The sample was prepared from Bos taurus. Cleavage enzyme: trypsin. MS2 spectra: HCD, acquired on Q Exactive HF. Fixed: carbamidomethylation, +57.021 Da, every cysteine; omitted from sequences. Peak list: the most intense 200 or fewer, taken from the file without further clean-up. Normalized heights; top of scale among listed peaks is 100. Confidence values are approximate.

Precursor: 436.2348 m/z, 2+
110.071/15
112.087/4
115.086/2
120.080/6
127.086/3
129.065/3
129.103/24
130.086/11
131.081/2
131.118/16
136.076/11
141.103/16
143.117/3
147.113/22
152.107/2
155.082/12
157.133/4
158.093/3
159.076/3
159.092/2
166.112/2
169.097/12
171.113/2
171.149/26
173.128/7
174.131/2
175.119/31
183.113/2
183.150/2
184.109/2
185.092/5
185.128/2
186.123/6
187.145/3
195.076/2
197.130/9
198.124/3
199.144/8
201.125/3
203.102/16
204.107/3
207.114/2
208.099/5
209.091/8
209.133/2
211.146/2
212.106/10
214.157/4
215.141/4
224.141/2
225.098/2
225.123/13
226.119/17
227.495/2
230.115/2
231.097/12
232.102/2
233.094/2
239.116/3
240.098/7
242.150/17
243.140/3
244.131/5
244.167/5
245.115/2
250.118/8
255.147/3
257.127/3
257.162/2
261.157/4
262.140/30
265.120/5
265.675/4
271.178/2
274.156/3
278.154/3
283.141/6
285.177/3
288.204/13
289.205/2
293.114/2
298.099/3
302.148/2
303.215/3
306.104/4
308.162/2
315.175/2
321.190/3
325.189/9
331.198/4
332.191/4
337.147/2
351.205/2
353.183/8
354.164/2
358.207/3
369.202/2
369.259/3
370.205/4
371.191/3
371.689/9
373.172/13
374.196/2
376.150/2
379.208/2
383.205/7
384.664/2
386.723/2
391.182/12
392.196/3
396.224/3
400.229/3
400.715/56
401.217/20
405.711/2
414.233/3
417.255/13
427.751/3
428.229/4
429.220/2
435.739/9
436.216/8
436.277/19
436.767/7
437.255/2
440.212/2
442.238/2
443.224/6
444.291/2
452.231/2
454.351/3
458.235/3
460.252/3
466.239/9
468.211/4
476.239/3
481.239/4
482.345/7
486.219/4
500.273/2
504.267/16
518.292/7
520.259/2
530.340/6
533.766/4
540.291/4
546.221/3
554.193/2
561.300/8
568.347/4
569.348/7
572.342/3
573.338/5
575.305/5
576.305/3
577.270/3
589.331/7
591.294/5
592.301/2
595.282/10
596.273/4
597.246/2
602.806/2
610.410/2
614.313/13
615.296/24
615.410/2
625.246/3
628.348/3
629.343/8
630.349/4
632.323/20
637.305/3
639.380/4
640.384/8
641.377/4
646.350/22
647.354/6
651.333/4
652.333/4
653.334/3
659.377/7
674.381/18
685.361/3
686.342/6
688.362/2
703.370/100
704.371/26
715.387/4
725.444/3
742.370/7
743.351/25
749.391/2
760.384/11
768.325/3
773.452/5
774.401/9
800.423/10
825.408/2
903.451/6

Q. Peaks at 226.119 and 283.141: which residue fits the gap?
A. That is a gap of 57.022, so it matches glycine (G) (residue mass 57.021).

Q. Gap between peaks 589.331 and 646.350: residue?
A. Peak-to-peak difference 57.019; matches glycine (G), residue mass 57.021.

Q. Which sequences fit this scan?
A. APGGATELR
Estimated confidence: very high

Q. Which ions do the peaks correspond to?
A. 703.370 y7, 400.715 y8++, 175.119 y1, 704.371 y7 13C, 646.350 y6, 401.217 y8++ 13C, 226.119 b3, 141.103 a2, 288.204 y2, 169.097 b2, 800.423 y8, 518.292 y4, 589.331 y5, 686.342 y7-NH3, 283.141 b4, 647.354 y6 13C, 112.087 imm R-NH3, 392.196 y8-NH3++, 158.093 y1-NH3, 628.348 y6-H2O, 255.147 a4, 198.124 a3, 685.361 y7-H2O, 271.178 y2-NH3, 230.115 int(GAT), 289.205 y2 13C

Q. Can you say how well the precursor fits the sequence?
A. The m/z should be 436.2352 in theory, so the error is -1.0 ppm.

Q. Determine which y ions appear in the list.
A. y1, y2, y4, y5, y6, y7 and y8.

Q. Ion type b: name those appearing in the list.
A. b2, b3 and b4.